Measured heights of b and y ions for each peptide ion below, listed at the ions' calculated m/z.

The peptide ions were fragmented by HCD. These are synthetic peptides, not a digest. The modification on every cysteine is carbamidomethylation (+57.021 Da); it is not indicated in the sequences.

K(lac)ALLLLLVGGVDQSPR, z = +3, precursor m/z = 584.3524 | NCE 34
175.119   0.09 (y(1)) / 272.172   0.05 (y(2)) / 359.204   0.06 (y(3)) / 385.245   0.17 (b(3)) /
487.262   0.25 (y(4)) / 498.329   0.14 (b(4)) / 602.289   0.28 (y(5)) / 611.413   0.31 (b(5)) /
701.358   0.05 (y(6)) / 724.497   0.44 (b(6)) / 758.379   0.25 (y(7)) / 815.401   1.00 (y(8)) /
837.581   0.11 (b(7)) / 914.469   0.22 (y(9))

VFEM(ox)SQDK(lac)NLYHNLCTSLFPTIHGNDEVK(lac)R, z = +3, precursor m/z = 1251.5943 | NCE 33
175.119   0.47 (y(1)) / 247.144   0.34 (b(2)) / 513.752   0.35 (y(8)++) / 603.346   0.21 (y(4)) /
669.344   0.50 (y(11)++) / 742.878   0.29 (y(12)++) / 889.437   0.48 (y(7)) / 1026.496   0.34 (y(8)) /
1337.681   1.00 (y(11))

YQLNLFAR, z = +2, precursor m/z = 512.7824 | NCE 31
175.119   0.16 (y(1)) / 246.156   0.08 (y(2)) / 253.658   0.01 (y(4)++) / 292.129   0.46 (b(2)) /
310.679   0.01 (y(5)++) / 367.221   0.01 (y(6)++) / 393.224   0.15 (y(3)) / 405.213   0.04 (b(3)) /
431.251   0.01 (y(7)++) / 506.309   0.13 (y(4)) / 519.256   0.01 (b(4)) / 620.352   0.39 (y(5)) /
733.436   1.00 (y(6)) / 850.446   0.01 (b(7)) / 861.494   0.13 (y(7))

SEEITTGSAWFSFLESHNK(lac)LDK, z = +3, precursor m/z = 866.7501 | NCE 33
147.113   0.12 (y(1)) / 217.082   1.00 (b(2)) / 262.140   0.11 (y(2)) / 346.124   0.96 (b(3)) /
375.224   0.08 (y(3)) / 457.241   0.03 (y(7)++) / 459.209   0.09 (b(4)) / 521.762   0.03 (y(8)++) /
560.256   0.03 (b(5)) / 575.340   0.07 (y(4)) / 651.838   0.03 (y(10)++) / 689.383   0.17 (y(5)) /
695.354   0.07 (y(11)++) / 768.888   0.11 (y(12)++) / 826.442   0.12 (y(6)) / 861.928   0.18 (y(13)++) /
897.446   0.09 (y(14)++) / 913.474   0.33 (y(7)) / 940.963   0.07 (y(15)++) / 969.473   0.19 (y(16)++) /
1019.997   0.16 (y(17)++) / 1042.516   0.37 (y(8)) / 1070.521   0.21 (y(18)++) / 1127.063   0.05 (y(19)++) /
1155.600   0.36 (y(9)) / 1302.669   0.26 (y(10)) / 1389.701   0.57 (y(11)) / 1536.769   0.40 (y(12)) /
1722.849   0.13 (y(13)) / 1793.886   0.05 (y(14))

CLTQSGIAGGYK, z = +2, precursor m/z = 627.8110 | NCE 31
147.113   0.27 (y(1)) / 274.122   0.66 (b(2)) / 310.176   0.13 (y(2)) / 367.198   0.09 (y(3)) /
375.170   0.36 (b(3)) / 424.219   0.35 (y(4)) / 440.730   0.02 (y(9)++) / 491.254   0.07 (y(10)++) /
495.256   0.42 (y(5)) / 503.228   0.03 (b(4)) / 590.260   0.02 (b(5)) / 608.340   0.09 (y(6)) /
647.282   0.01 (b(6)) / 665.362   0.41 (y(7)) / 752.394   0.78 (y(8)) / 760.366   0.02 (b(7)) /
831.403   0.01 (b(8)) / 880.452   0.32 (y(9)) / 981.500   1.00 (y(10)) / 1094.584   0.08 (y(11))

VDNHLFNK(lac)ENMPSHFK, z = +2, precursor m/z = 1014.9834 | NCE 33
147.113   0.71 (y(1)) / 294.181   0.39 (y(2)) / 431.240   0.51 (y(3)) / 466.204   0.46 (b(4)) /
579.289   0.40 (b(5)) / 615.325   1.00 (y(5)) / 746.365   0.52 (y(6)) / 860.408   0.52 (y(7)) /
1169.559   0.77 (b(9))

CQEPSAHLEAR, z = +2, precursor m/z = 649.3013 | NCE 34
175.119   0.13 (y(1)) / 246.156   0.15 (y(2)) / 289.096   0.34 (b(2)) / 375.199   0.05 (y(3)) /
418.139   0.22 (b(3)) / 440.735   0.12 (y(8)++) / 488.283   0.06 (y(4)) / 625.342   0.10 (y(5)) /
696.379   0.06 (y(6)) / 783.411   0.09 (y(7)) / 880.464   1.00 (y(8)) / 1009.506   0.33 (y(9)) /
1052.447   0.02 (b(9))

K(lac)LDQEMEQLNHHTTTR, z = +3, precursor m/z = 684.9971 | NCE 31
175.119   0.18 (y(1)) / 276.167   0.08 (y(2)) / 308.164   0.02 (y(5)++) / 314.207   0.36 (b(2)) /
376.694   0.03 (y(6)++) / 377.214   0.13 (y(3)) / 409.192   0.01 (b(6)++) / 429.234   0.23 (b(3)) /
433.715   0.08 (y(7)++) / 473.713   0.02 (b(7)++) / 478.262   0.32 (y(4)) / 490.257   0.05 (y(8)++) /
554.286   0.11 (y(9)++) / 557.293   0.06 (b(4)) / 615.321   0.36 (y(5)) / 618.808   0.13 (y(10)++) /
684.328   0.35 (y(11)++) / 686.336   0.25 (b(5)) / 748.849   0.20 (y(12)++) / 752.380   0.16 (y(6)) /
788.365   0.02 (b(12)++) / 812.878   0.14 (y(13)++) / 817.376   0.01 (b(6)) / 866.423   0.33 (y(7)) /
870.392   1.00 (y(14)++) / 926.934   0.28 (y(15)++) / 939.936   0.01 (b(15)++) / 946.419   0.02 (b(7)) /
979.507   0.21 (y(8)) / 1074.477   0.01 (b(8)) / 1107.565   0.07 (y(9)) / 1187.561   0.01 (b(9)) /
1236.608   0.09 (y(10)) / 1367.648   0.05 (y(11)) / 1438.663   0.01 (b(11)) / 1496.691   0.01 (y(12))

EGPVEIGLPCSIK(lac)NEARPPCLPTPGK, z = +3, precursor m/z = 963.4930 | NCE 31
147.113   0.30 (y(1)) / 151.097   0.01 (y(3)++) / 187.071   0.15 (b(2)) / 204.134   0.14 (y(2)) /
284.124   0.29 (b(3)) / 301.187   1.00 (y(3)) / 383.193   0.38 (b(4)) / 402.235   0.06 (y(4)) /
499.287   0.35 (y(5)) / 512.235   0.33 (b(5)) / 612.372   0.08 (y(6)) / 625.319   0.20 (b(6)) /
682.341   0.12 (b(7)) / 718.869   0.03 (y(13)++) / 772.402   0.01 (y(7)) / 783.895   0.05 (b(14)++) /
795.425   0.10 (b(8)) / 818.927   0.01 (y(14)++) / 883.935   0.02 (b(16)++) / 892.477   0.05 (b(9)) /
961.986   0.03 (b(17)++) / 1059.038   0.03 (b(19)++) / 1193.646   0.04 (y(11)) / 1195.596   0.04 (b(21)++) /
1294.646   0.02 (b(23)++) / 1322.688   0.07 (y(12)) / 1436.731   0.04 (y(13)) / 1452.740   0.02 (b(13)) /
1636.848   0.01 (y(14)) / 2094.047   0.01 (y(18))

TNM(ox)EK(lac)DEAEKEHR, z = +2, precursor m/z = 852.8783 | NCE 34
175.119   0.21 (y(1)) / 216.098   0.05 (b(2)) / 363.133   0.03 (b(3)) / 492.176   1.00 (b(4)) /
692.292   0.12 (b(5)) / 807.319   0.08 (b(6))

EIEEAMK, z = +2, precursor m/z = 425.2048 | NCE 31
147.113   1.00 (y(1)) / 243.134   0.16 (b(2)) / 278.153   0.46 (y(2)) / 349.190   0.49 (y(3)) /
360.683   0.04 (y(6)++) / 372.177   0.03 (b(3)) / 478.233   0.48 (y(4)) / 572.256   0.05 (b(5)) /
607.276   0.90 (y(5)) / 720.360   0.04 (y(6))

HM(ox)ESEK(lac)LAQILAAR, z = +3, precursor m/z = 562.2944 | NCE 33
175.119   1.00 (y(1)) / 246.156   0.16 (y(2)) / 317.193   0.52 (y(3)) / 415.671   0.23 (b(6)++) /
430.277   0.65 (y(4)) / 543.361   0.67 (y(5)) / 630.219   0.30 (b(5)) / 671.420   0.72 (y(6)) /
720.364   0.38 (b(12)++) / 742.457   0.62 (y(7)) / 755.882   0.44 (b(13)++) / 830.335   0.86 (b(6)) /
943.419   0.39 (b(7))